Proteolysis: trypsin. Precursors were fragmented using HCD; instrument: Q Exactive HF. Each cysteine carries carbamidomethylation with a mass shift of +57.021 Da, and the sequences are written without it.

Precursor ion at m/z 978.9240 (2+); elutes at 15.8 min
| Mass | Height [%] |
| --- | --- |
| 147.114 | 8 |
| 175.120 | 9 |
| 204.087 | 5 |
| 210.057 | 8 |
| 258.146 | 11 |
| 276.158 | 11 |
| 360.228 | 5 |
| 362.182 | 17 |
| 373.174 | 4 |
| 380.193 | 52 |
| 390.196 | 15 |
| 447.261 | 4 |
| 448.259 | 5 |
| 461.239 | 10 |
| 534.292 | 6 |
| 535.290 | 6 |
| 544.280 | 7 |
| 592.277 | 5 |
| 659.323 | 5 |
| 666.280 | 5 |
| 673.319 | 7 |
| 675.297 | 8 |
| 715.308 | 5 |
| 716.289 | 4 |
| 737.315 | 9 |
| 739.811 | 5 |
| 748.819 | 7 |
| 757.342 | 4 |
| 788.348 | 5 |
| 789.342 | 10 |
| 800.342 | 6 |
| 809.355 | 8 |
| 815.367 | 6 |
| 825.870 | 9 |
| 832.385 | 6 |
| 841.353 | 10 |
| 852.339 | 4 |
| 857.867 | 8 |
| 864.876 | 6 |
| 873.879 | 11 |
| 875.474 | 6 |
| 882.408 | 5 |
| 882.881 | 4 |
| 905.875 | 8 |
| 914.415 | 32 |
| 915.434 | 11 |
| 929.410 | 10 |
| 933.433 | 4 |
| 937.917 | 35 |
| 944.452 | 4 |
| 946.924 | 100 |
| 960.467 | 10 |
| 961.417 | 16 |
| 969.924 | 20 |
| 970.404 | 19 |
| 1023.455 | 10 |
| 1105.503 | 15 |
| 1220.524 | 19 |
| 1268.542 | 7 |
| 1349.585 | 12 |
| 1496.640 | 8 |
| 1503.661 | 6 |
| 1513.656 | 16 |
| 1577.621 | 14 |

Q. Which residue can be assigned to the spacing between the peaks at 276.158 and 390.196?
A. Observed difference: 114.038. Matching residue: asparagine (N). Residue mass: 114.043.

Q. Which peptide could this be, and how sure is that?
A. ELHPDRNQDDEM[Oxidation]ANEK
How sure: 0.99
Other candidates: none

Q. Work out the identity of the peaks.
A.
m/z 147.11: y1
m/z 258.15: y2-H2O
m/z 276.16: y2
m/z 362.18: b3-H2O
m/z 373.17: y3-NH3
m/z 380.19: b3
m/z 390.20: y3
m/z 461.24: y4
m/z 544.28: y5-CH4SO
m/z 592.28: b5
m/z 666.28: b11-H2O++
m/z 673.32: y6-CH4SO
m/z 675.30: b11++
m/z 737.32: y6
m/z 739.81: b12-H2O++
m/z 748.82: b12++
m/z 788.35: y7-CH4SO
m/z 789.34: y13++
m/z 825.87: y14-CH4SO++
m/z 841.35: b14++
m/z 852.34: y7
m/z 857.87: y14++
m/z 882.41: y15-CH4SO++
m/z 905.88: b15++
m/z 914.42: y15++
m/z 946.92: prec-CH4SO++
m/z 969.92: prec-H2O++
m/z 970.40: prec-NH3++
m/z 1105.50: b9
m/z 1220.52: b10
m/z 1349.59: b11
m/z 1496.64: b12
m/z 1503.66: b13-CH4SO
m/z 1513.66: y13-CH4SO
m/z 1577.62: y13

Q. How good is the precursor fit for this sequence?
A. The calculated value is m/z 978.9212, and the resulting error is +2.8 ppm.

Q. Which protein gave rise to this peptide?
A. DnaJ homolog dnj-20 (dnj-20, Q8MPX3, Caenorhabditis elegans), residues 50 to 65.

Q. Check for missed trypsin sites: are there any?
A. Cleavage did not occur after R6; the total is 1.